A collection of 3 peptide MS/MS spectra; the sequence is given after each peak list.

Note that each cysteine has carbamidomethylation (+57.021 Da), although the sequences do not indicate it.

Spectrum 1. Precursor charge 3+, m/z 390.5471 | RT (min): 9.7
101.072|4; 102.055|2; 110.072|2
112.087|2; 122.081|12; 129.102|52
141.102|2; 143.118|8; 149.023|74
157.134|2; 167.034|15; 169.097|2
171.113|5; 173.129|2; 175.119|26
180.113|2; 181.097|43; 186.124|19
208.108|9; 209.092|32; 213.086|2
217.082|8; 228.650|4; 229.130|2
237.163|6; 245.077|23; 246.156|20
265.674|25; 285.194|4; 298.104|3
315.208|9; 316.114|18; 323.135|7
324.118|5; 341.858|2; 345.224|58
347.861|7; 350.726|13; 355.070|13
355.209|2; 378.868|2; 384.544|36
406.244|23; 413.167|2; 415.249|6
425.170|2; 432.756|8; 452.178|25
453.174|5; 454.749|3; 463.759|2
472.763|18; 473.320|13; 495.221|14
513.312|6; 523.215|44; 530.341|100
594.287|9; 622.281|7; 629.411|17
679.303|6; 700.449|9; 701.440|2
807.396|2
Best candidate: QPDEAVGKVAR
Conf.: near certain, 99%
Also possible: none in contention
Formula: C49H84N16O17 | Source protein: A-kinase anchor protein 4 (AKAP4, Q5JQC9) | Observed mass: 1168.619 Da | Order taken from the database: none
Peak annotations: 101.07 (a1), 102.06 (imm. E), 112.09 (imm. R-NH3), 143.12 (AV-CO internal), 171.11 (AV internal), 175.12 (y1), 186.12 (GK internal), 208.11 (b2-H2O), 209.09 (b2-NH3), 213.09 (PD internal), 217.08 (DE-CO internal), 228.65 (y4-NH3++), 229.13 (y2-NH3), 237.16 (y4++), 245.08 (DE internal), 246.16 (y2), 265.67 (y5++), 285.19 (VGK internal), 298.10 (DEA-H2O internal), 315.21 (y6++), 316.11 (DEA internal), 323.14 (b3-H2O), 324.12 (b3-NH3), 345.22 (y3), 347.86 (y10+++), 350.73 (y7++), 384.54 (p-H2O+++), 406.24 (y8-H2O++), 413.17 (PDEA internal), 415.25 (y8++), 452.18 (b4-H2O), 463.76 (y9-H2O++), 472.76 (y9++), 473.32 (y4), 513.31 (y5-NH3), 523.22 (b5-H2O), 530.34 (y5), 622.28 (b6-H2O), 629.41 (y6), 679.30 (b7-H2O), 700.45 (y7), 807.40 (b8-H2O)

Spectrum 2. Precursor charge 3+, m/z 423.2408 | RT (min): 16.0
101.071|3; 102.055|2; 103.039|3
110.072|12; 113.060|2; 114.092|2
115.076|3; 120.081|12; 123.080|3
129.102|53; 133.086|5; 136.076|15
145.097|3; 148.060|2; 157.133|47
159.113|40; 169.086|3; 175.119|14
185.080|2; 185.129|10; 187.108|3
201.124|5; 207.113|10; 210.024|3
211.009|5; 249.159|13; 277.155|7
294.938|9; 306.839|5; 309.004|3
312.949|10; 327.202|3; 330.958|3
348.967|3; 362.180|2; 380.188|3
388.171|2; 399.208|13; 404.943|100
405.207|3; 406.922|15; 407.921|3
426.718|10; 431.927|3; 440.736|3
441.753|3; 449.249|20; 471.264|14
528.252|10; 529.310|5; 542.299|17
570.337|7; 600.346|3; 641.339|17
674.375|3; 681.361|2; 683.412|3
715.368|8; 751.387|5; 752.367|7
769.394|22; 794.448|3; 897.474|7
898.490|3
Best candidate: ALSVKQLESHR
Conf.: near certain, 99%
Also possible: none in contention
Formula: C54H94N18O17 | Source protein: A-kinase anchor protein 4 (AKAP4, Q5JQC9) | Observed mass: 1266.701 Da | Order taken from the database: A1-L2, S3-V4, S9-H10
Peak annotations: 101.07 (imm. Q), 102.06 (imm. E), 110.07 (imm. H), 157.13 (a2), 175.12 (y1), 185.13 (b2), 399.21 (y3), 440.74 (y7-NH3++), 449.25 (y7++), 528.25 (y4), 542.30 (y9++), 641.34 (y5), 751.39 (y6-H2O), 752.37 (y6-NH3), 769.39 (y6)

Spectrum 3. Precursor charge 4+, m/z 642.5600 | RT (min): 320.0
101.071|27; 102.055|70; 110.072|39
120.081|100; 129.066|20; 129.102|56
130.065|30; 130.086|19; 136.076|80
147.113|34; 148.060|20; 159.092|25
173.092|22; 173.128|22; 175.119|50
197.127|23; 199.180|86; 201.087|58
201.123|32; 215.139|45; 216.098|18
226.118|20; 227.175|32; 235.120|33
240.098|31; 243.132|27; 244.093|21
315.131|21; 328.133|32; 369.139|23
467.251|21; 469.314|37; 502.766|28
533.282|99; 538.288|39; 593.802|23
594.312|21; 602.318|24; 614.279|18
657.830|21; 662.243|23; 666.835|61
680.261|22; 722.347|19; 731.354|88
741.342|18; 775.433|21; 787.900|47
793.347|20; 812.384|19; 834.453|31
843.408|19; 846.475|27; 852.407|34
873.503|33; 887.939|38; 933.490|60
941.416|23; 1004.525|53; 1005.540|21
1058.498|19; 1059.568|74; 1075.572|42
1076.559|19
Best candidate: YSNDGAALAELEEQAASANKPNFR isolated at M+1
Conf.: very likely, 85%
Also possible: another sequence or form (long shot, 15%)
Formula: C109H168N32O40 | Source protein: A-kinase anchor protein 4 (AKAP4, Q5JQC9) | Observed mass: 2566.211 Da (M+1 peak) | Order taken from the database: Y1-L8, N19-K20, P21-F23
Peak annotations: 101.07 (imm. Q), 102.06 (imm. E), 120.08 (imm. F), 129.07 (GA internal), 136.08 (imm. Y), 173.09 (AE-CO internal), 175.12 (y1), 201.09 (AE internal), 215.14 (EL-CO internal), 243.13 (EL internal), 244.09 (DGA internal), 315.13 (DGAA internal), 467.25 (y8++), 502.77 (y9++), 533.28 (y4), 538.29 (y10++), 593.80 (y11-NH3++), 602.32 (y11++), 657.83 (y12-H2O++), 662.24 (b7-NH3), 666.84 (y12++), 722.35 (y13-H2O++), 731.35 (y13++), 775.43 (y6), 787.90 (y14++), 843.41 (y15-H2O++), 846.48 (y7), 852.41 (y15++), 887.94 (y16++), 933.49 (y8), 1004.53 (y9), 1075.57 (y10)

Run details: This one is from Homo sapiens. Proteolysis: trypsin. Note that fragmentation was by HCD.